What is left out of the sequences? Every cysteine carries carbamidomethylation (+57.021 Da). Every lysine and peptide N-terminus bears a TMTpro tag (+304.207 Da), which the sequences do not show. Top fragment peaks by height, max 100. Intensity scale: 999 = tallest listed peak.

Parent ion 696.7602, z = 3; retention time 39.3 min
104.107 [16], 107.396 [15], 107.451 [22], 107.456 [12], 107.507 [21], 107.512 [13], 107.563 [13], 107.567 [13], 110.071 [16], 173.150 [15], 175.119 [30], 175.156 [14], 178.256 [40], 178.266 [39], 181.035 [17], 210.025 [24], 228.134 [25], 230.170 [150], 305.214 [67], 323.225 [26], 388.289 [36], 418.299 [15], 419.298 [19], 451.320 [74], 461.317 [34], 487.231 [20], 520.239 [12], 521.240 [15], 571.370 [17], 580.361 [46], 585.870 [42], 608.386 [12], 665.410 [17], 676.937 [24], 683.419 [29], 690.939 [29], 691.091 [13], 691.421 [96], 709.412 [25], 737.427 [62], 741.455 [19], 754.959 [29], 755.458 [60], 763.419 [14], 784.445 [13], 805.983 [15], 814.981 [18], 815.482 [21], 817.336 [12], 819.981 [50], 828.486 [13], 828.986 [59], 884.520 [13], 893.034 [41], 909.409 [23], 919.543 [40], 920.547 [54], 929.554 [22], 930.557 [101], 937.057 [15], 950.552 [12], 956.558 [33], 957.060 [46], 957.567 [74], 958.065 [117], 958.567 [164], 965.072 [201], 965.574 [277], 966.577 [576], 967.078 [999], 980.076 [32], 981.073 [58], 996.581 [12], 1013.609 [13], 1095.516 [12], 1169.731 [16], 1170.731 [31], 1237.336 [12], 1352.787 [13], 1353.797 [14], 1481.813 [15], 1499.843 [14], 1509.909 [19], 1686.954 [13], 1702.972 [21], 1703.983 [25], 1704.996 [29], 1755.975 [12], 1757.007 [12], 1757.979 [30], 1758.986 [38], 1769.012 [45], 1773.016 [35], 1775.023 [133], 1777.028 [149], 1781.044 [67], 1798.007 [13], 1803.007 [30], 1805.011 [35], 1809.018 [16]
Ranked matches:
1. RFEKPLEEK (prob. 0.90)
Modified residues: only the fixed ones | Elemental formula: C77[13C]21H161N17[15N]6O25 | Calculated mass: 2087.2561 Da | Matched intensity: 8% | Protein: SERPINE1 mRNA-binding protein 1 (Serbp1, Q9CY58) | Neutral mass: 2087.259 Da
Fragment assignments: 451.320 [y1], 580.361 [y2], 709.412 [y3], 919.543 [y5], 461.317 [b1], 608.386 [b2], 737.427 [b3], 1169.731 [b4], 754.959 [b7++], 691.091 [precursor-NH3+++], 305.214 [intact tag]

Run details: Species sampled: Mus musculus. The digesting enzyme was trypsin. Fragment spectra were generated by HCD and measured on Orbitrap Fusion Lumos.